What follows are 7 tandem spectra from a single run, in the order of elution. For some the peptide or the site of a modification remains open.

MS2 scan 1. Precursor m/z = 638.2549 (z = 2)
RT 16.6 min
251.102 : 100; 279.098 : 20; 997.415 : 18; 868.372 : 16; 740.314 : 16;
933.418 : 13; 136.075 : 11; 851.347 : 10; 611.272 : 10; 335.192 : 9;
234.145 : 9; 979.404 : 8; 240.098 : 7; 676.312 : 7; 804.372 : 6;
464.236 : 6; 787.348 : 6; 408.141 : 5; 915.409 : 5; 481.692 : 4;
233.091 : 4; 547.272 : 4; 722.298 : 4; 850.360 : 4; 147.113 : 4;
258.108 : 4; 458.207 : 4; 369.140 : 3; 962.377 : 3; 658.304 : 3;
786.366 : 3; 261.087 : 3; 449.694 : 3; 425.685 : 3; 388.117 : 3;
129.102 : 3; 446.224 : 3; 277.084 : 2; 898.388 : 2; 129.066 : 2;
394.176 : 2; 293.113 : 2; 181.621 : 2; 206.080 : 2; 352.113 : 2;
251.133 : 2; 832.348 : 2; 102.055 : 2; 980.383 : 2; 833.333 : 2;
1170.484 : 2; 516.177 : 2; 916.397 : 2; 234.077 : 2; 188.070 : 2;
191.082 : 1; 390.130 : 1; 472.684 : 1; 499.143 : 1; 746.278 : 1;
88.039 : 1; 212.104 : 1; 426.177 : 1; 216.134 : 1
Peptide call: DYEQEM(+15.99)ETSK
Confidence: near certain, 99%
Next best: none close
Cleavage: one end was not made by the enzyme
Annotation:
88.039  a1
102.055  E immonium
129.102  y1-18
136.075  Y immonium
147.113  y1
216.134  y2-18
234.145  y2
240.098  internal EQ-18
251.102  a2
258.108  internal EQ
261.087  b2-18
277.084  internal EM(+15.99)
279.098  b2
293.113  internal YE
335.192  y3
390.130  b3-18
408.141  b3
425.685  y7-18^2
426.177  y7-17^2
446.224  y4-18
464.236  y4
547.272  y5-64
611.272  y5
676.312  y6-64
722.298  y6-18
740.314  y6
804.372  y7-64
850.360  y7-18
851.347  y7-17
868.372  y7
933.418  y8-64
979.404  y8-18
980.383  y8-17
997.415  y8

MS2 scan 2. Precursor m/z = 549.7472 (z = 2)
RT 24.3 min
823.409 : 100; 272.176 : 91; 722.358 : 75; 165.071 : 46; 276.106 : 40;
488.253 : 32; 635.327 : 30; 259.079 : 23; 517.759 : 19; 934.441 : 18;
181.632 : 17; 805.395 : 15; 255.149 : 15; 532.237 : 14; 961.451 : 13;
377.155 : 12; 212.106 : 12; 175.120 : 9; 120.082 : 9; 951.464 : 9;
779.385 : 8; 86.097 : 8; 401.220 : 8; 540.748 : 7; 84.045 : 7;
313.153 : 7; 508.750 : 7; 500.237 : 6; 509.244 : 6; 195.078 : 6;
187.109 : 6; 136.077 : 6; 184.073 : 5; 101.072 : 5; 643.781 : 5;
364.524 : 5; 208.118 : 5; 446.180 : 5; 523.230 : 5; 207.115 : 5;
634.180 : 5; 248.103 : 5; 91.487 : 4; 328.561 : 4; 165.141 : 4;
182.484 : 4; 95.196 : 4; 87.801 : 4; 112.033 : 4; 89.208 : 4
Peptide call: M(+15.99)QTSFSEPR
Confidence: near certain, 99%
Next best: none close
Cleavage: one end was not made by the enzyme
Annotation:
84.045  E-18 immonium
101.072  Q immonium
120.082  F immonium
175.120  y1
212.106  b2-64
255.149  y2-17
259.079  b2-17
272.176  y2
276.106  b2
313.153  b3-64
377.155  b3
401.220  y3
446.180  b4-18
488.253  y4
517.759  p-64^2
540.748  p-18^2
635.327  y5
722.358  y6
805.395  y7-18
823.409  y7
934.441  y8-17
951.464  y8

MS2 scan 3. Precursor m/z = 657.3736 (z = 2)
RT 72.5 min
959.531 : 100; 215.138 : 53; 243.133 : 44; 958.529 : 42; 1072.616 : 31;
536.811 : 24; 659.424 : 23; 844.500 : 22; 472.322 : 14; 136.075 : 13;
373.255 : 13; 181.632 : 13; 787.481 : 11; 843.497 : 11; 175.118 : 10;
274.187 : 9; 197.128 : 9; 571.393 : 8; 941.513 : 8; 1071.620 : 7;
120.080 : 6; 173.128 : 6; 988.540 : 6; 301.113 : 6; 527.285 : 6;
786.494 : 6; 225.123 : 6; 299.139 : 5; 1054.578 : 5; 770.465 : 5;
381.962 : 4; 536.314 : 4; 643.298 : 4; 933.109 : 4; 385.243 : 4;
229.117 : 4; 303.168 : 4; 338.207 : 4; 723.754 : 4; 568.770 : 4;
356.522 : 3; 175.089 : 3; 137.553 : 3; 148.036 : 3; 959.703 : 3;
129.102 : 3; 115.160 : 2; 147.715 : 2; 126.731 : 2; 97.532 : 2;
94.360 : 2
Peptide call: ELLN(+0.98)GQSVVVVR
Confidence: toss-up, 60%
Next best: ELLNGQ(+0.98)SVVVVR [toss-up, 40%]
Annotation under the best match:
175.118  y1
215.138  a2
225.123  b2-18
229.117  internal LN(+0.98)
243.133  b2
274.187  y2
301.113  internal N(+0.98)GQ
338.207  b3-18
373.255  y3
385.243  internal SVVV
472.322  y4
536.314  y10^2
571.393  y5
843.497  y8
941.513  y9-17
958.529  y9
1054.578  y10-17
1071.620  y10

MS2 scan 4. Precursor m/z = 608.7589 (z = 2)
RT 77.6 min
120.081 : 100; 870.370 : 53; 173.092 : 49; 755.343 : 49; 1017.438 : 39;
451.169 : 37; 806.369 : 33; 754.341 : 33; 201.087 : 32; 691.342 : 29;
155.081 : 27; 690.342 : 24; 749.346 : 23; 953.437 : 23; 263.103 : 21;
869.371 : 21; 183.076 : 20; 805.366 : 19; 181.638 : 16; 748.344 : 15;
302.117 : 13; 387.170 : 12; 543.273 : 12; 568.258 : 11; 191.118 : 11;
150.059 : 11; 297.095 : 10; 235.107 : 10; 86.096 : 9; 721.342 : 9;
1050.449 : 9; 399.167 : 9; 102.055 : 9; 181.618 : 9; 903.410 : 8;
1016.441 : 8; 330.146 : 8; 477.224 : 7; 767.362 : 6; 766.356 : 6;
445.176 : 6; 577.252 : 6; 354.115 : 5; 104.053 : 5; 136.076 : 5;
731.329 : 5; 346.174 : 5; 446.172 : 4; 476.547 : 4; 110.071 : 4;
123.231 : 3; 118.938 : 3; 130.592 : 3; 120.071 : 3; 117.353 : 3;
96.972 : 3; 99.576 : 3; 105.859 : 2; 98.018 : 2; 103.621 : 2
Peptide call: EAFDFRPGM(+15.99)M
Confidence: very likely, 95%
Next best: none close
Cleavage: one end was not made by the enzyme
Annotation:
102.055  a1
104.053  M immonium
120.081  F immonium
150.059  y1
155.081  internal PG
173.092  a2
183.076  b2-18
201.087  b2
235.107  internal FD-28
263.103  internal FD
297.095  y2
302.117  internal PGM(+15.99)
330.146  b3-18
354.115  y3
387.170  y4-64
445.176  b4-18
451.169  y4
543.273  y5-64
690.342  y6-64
748.344  b6-18
754.341  y6
766.356  b6
805.366  y7-64
869.371  y7
903.410  b8-17
1016.441  y8
1050.449  b9-17

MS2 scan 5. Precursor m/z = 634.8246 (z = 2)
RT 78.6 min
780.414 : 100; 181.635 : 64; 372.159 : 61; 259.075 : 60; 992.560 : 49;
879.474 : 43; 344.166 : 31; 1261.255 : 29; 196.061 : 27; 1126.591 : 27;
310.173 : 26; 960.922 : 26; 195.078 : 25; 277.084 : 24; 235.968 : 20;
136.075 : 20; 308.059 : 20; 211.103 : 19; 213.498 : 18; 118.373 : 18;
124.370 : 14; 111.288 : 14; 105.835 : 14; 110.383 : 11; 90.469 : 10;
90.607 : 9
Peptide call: EM(+15.99)LVVEELYK
Confidence: very likely, 90%
Next best: none close
Cleavage: one end was not made by the enzyme
Annotation:
136.075  Y immonium
259.075  b2-18
277.084  b2
310.173  y2
372.159  b3-18
780.414  y6
879.474  y7
992.560  y8

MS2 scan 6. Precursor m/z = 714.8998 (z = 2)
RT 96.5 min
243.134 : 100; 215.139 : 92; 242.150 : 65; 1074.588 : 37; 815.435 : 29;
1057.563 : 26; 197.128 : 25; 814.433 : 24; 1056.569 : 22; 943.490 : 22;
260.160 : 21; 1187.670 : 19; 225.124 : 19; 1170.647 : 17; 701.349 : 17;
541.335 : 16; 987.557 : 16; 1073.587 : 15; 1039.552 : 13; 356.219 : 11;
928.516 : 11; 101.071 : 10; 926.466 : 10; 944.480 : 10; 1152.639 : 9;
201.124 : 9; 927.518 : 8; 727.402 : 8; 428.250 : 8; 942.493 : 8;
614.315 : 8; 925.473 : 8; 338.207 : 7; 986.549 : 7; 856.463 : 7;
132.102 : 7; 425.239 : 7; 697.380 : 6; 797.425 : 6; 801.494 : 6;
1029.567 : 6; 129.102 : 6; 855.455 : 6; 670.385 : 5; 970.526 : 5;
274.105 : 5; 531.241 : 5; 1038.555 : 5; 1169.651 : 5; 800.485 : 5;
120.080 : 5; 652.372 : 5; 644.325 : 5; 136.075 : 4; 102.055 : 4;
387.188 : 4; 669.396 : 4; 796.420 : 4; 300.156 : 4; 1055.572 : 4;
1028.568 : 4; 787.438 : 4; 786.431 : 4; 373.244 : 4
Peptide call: ELLSGEKEGLLQL
Confidence: very likely, 90%
Next best: EILSGEKEGLLQL [long shot, 10%]
Cleavage: one end was not made by the enzyme
Annotation under the best match:
101.071  Q immonium
102.055  a1
132.102  y1
201.124  internal LS
215.139  a2
225.124  b2-18
242.150  y2-18
243.134  b2
260.160  y2
274.105  internal SGE
300.156  internal EGL
338.207  b3-18
356.219  b3
373.244  y3
387.188  internal EKE
425.239  b4-18
428.250  internal KEGL
800.485  y7
925.473  b9-18
986.549  y9
1028.568  a10
1038.555  b10-18
1055.572  y10-18
1056.569  b10
1073.587  y10
1169.651  b11

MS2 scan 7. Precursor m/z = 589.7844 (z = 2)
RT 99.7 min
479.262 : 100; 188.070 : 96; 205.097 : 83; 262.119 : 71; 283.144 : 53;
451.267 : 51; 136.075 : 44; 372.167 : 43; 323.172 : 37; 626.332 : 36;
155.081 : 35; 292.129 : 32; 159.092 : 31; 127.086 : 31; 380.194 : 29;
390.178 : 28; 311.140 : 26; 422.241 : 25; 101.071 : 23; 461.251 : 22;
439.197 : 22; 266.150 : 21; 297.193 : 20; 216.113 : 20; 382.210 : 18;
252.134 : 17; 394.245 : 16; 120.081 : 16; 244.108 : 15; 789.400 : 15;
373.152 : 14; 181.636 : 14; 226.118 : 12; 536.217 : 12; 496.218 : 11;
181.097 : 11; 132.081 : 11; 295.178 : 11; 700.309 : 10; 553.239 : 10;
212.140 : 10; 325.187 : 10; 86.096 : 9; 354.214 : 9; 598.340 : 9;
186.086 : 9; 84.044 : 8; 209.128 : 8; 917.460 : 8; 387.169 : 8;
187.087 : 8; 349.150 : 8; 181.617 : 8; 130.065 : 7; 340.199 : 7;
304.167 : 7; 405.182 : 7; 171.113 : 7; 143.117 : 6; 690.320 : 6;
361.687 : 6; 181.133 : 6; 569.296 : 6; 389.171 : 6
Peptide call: FGEAVWVQGW
Confidence: near certain, 99%
Next best: none close
Cleavage: one end was not made by the enzyme
Annotation:
84.044  E-18 immonium
101.071  Q immonium
120.081  F immonium
159.092  W immonium
187.087  b2-18
205.097  b2
244.108  y2-18
262.119  y2
372.167  y3-18
373.152  y3-17
387.169  b4-18
390.178  y3
405.182  b4
690.320  b6
789.400  b7
917.460  b8

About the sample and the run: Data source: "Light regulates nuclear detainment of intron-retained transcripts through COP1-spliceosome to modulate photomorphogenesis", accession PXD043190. Sampled organism(s): Arabidopsis thaliana. The sample: genotype: DCS1 overexpression (YFP tag); treatment: immunoprecipitation bait DCS1 (YFP tag). The sample was digested using trypsin. MS2 spectra: HCD, acquired on Orbitrap Fusion.